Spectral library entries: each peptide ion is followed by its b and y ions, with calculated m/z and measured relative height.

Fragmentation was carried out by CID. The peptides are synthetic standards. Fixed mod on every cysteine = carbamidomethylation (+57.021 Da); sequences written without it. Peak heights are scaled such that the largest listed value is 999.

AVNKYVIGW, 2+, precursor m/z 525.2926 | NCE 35
171.113 128 b2
205.097 374 y1
207.129 10 b4++
262.119 718 y2
285.156 46 b3
338.195 4 b6++
375.203 317 y3
383.218 13 y6++
394.737 22 b7++
413.251 73 b4
423.248 116 b8++
440.240 64 y7++
474.271 94 y4
489.774 44 y8++
576.314 55 b5
637.334 121 y5
675.382 429 b6
765.429 80 y6
788.466 999 b7
845.488 513 b8
879.472 687 y7

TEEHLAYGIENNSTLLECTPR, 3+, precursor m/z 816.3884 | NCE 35
249.103 1 b4++
267.129 3 y4++
272.172 111 y2
331.650 6 y5++
341.164 5 b6++
360.140 6 b3
373.219 162 y3
388.192 18 y6++
444.734 28 y7++
451.206 25 b8++
495.258 34 y8++
497.199 15 b4
507.748 31 b9++
533.250 439 y4
538.774 6 y9++
572.269 37 b10++
595.795 33 y10++
610.283 34 b5
629.291 60 b11++
652.817 54 y11++
662.293 999 y5
681.320 127 b6
686.312 296 b12++
717.338 153 y12++
729.828 321 b13++
775.377 968 y6
780.352 950 b14++
802.391 106 y14++
836.894 336 b15++
844.384 135 b7
888.461 421 y7
893.436 617 b16++
901.405 124 b8
919.441 36 y16++
957.958 486 b17++
975.983 21 y17++
989.508 356 y8
1014.489 284 b9
1044.513 21 y18++
1076.541 192 y9
1109.034 7 y19++
1137.023 18 b20++
1143.532 133 b10
1173.555 11 y20++
1190.583 47 y10
1257.575 51 b11
1304.626 30 y11
1371.618 38 b12
1433.669 13 y12
1458.650 26 b13
1559.697 12 b14
1672.781 9 b15
1785.865 3 b16
1914.908 2 b17

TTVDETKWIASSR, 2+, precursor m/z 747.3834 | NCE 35
262.151 25 y2
349.183 93 y3
360.195 6 y6++
388.195 21 b7++
417.198 45 b4
420.220 170 y4
424.243 37 y7++
533.304 299 y5
539.288 36 y9++
546.241 57 b5
596.801 127 y10++
646.336 410 y11++
647.288 117 b6
660.328 64 b12++
696.859 84 y12++
719.383 999 y6
775.383 33 b7
847.478 209 y7
948.526 287 y8
961.463 141 b8
1074.547 76 b9
1077.569 109 y9
1145.584 56 b10
1192.596 221 y10
1232.616 20 b11
1291.664 60 y11
1319.648 63 b12

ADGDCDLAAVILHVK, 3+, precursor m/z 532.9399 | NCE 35
147.113 1 y1
187.071 148 b2
192.124 1 y3++
244.093 20 b3
246.181 38 y2
305.208 41 y5++
354.742 72 y6++
359.120 40 b4
383.240 74 y3
425.779 75 y8++
482.321 63 y9++
496.324 165 y4
519.150 7 b5
539.835 90 y10++
609.408 254 y5
619.850 999 y11++
634.177 19 b6
676.319 32 b13++
677.363 113 y12++
708.477 124 y6
725.853 18 b14++
747.261 25 b7
763.388 523 y14++
779.514 84 y7
818.299 28 b8
850.551 41 y8
889.336 44 b9
963.635 8 y9
988.404 23 b10
1078.662 2 y10
1101.488 5 b11
1214.572 2 b12
1238.693 1 y11

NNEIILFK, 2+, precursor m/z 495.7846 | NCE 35
147.113 85 y1
229.093 408 b2
260.678 2 y4++
294.181 350 y2
358.136 419 b3
407.265 482 y3
438.763 213 y7++
471.220 203 b4
520.349 535 y4
584.304 225 b5
633.433 770 y5
697.388 112 b6
762.476 999 y6
844.456 142 b7
876.519 41 y7

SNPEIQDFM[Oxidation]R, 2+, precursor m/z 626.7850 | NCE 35
202.082 15 b2
299.135 1 b3
322.154 9 y2
413.200 3 y6++
428.178 20 b4
469.223 22 y3
526.247 999 y8++
541.262 52 b5
583.269 21 y9++
584.250 62 y4
669.320 23 b6
712.308 109 y5
784.347 9 b7
825.392 46 y6
931.416 5 b8
954.435 11 y7
1051.488 87 y8
1078.451 10 b9

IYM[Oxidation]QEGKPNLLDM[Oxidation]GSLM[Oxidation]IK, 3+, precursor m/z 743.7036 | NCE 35
260.197 16 y2
260.662 16 y4++
277.155 50 b2
304.178 5 y5++
406.206 45 y7++
407.232 63 y3
424.190 105 b3
463.720 72 y8++
482.234 8 b8++
520.262 122 y9++
520.316 122 y4
539.255 12 b9++
552.249 77 b4
576.804 25 y10++
595.797 133 b10++
607.348 57 y5
652.339 999 b11++
664.370 256 y6
681.291 277 b5
682.352 401 y12++
709.853 205 b12++
738.313 5 b6
774.910 784 y14++
783.371 41 b13++
811.405 163 y7
839.431 313 y15++
855.397 24 b15++
866.408 123 b7
903.460 538 y16++
911.939 20 b16++
926.432 433 y8
976.978 577 y17++
985.457 47 b17++
1039.516 114 y9
1041.999 74 b18++
1058.510 45 y18++
1077.503 36 b9
1152.600 8 y10
1190.587 57 b10
1266.643 3 y11
1303.672 50 b11
1363.696 18 y12
1418.698 14 b12
1548.812 1 y14
1822.871 2 b16

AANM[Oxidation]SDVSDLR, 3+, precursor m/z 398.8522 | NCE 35
143.081 284 b2
175.119 296 y1
202.119 24 y3++
245.635 203 y4++
257.124 55 b3
288.203 685 y2
295.169 136 y5++
403.230 52 y3
404.160 77 b4
469.716 78 y8++
490.262 549 y4
491.192 156 b5
526.737 999 y9++
562.256 177 y10++
589.330 253 y5
606.219 328 b6
704.357 28 y6
705.287 39 b7
791.389 21 y7
792.319 10 b8
907.346 7 b9

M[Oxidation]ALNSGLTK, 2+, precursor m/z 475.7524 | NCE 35
147.113 28 y1
219.080 349 b2
248.160 125 y2
253.153 5 y5++
310.174 4 y6++
332.164 399 b3
361.245 49 y3
366.716 49 y7++
402.235 12 y8++
418.266 131 y4
446.207 136 b4
505.298 251 y5
533.239 47 b5
590.260 20 b6
619.341 999 y6
703.344 48 b7
732.425 924 y7
803.462 140 y8
804.392 80 b8

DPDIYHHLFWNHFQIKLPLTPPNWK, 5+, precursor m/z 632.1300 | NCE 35
213.087 91 b2
224.121 3 y3++
321.174 519 y5++
328.114 226 b3
331.159 11 b8+++
333.192 44 y2
371.164 42 b6++
371.698 92 y6++
428.240 13 y7++
439.693 136 b7++
441.198 103 b4
442.208 25 b10+++
447.235 32 y3
476.766 269 y8++
478.954 19 y12+++
480.223 27 b11+++
496.235 132 b8++
525.909 99 b12+++
527.977 106 y13+++
533.308 68 y9++
544.288 423 y4
569.769 159 b9++
573.663 102 y14+++
574.932 326 b13+++
597.356 360 y10++
611.677 74 y15+++
641.341 999 y5
653.898 112 y11++
655.313 62 b15+++
673.704 99 y16+++
698.011 203 b16+++
717.927 208 y12++
719.831 132 b11++
735.706 138 b17+++
741.320 148 b6
742.388 367 y6
760.421 254 y18+++
788.360 276 b12++
791.461 222 y13++
806.107 264 y19+++
839.434 404 b20+++
851.794 29 y20+++
855.472 64 y7
861.894 19 b13++
871.785 20 b21+++
904.136 66 b22+++
906.148 43 y21+++
942.150 49 b23+++
943.843 15 y22+++
952.525 112 y8
982.466 126 b15++
991.463 18 b8
1004.177 18 b24+++
1014.536 9 y24+++
1046.513 60 b16++
1065.609 39 y9
1103.055 22 b17++
1306.788 4 y11
1324.611 3 b10

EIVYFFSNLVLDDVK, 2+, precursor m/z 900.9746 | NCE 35
342.202 62 b3
361.208 77 y3
476.235 180 y4
501.777 124 y9++
505.266 81 b4
589.319 249 y5
652.334 69 b5
688.388 207 y6
730.377 759 y12++
779.911 999 y13++
799.403 275 b6
801.472 145 y7
836.453 129 y14++
915.515 267 y8
1000.477 32 b8
1002.547 377 y9
1113.562 91 b9
1149.615 231 y10
1212.630 106 b10
1296.683 595 y11
1325.714 91 b11
1440.741 99 b12
1459.747 283 y12
1555.768 32 b13
1558.815 607 y13
1654.836 223 b14

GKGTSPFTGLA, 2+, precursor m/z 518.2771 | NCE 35
186.124 32 b2
203.139 33 y2
216.116 1 b5++
243.145 4 b3
260.160 24 y3
338.177 6 b7++
344.193 67 b4
361.208 40 y4
388.701 4 b8++
417.211 37 b9++
431.225 220 b5
473.753 999 b10++
489.766 16 y10++
528.278 6 b6
605.329 273 y6
675.346 79 b7
692.361 90 y7
776.394 98 b8
793.409 2 y8
833.415 111 b9
850.430 48 y9
946.499 58 b10